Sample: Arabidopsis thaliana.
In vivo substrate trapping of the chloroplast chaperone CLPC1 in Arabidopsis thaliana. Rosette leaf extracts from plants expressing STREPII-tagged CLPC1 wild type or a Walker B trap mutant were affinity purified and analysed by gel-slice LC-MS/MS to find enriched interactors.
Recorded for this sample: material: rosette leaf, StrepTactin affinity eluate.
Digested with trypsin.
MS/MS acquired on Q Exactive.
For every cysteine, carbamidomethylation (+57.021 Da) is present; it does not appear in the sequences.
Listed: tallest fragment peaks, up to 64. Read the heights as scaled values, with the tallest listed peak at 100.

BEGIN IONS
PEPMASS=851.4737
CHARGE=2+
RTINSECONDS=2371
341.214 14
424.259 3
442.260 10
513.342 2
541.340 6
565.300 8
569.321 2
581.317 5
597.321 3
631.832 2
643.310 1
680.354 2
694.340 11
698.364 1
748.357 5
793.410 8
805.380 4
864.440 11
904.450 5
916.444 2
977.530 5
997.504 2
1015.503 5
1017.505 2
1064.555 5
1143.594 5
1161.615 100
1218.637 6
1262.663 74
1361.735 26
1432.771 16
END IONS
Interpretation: GLVAVTPSLAVETW(diox)VK, 0.85; another sequence or form, 0.15
Modifications: dioxidation on W14
Error: -1.2 ppm
Share of listed intensity explained: 86%
Bonds covered: 10 of 15
Explained peaks:
ion	m/z
b4	341.214
a6	513.342
b6	541.340
y4	565.300
y10^2+	581.317
int(PSLAVE)	597.321
y11^2+	631.832
y5	694.340
y6	793.410
y7	864.440
y8	977.530
y9	1064.555
y10-18	1143.594
y10	1161.615
y11	1262.663
y12	1361.735
y13	1432.771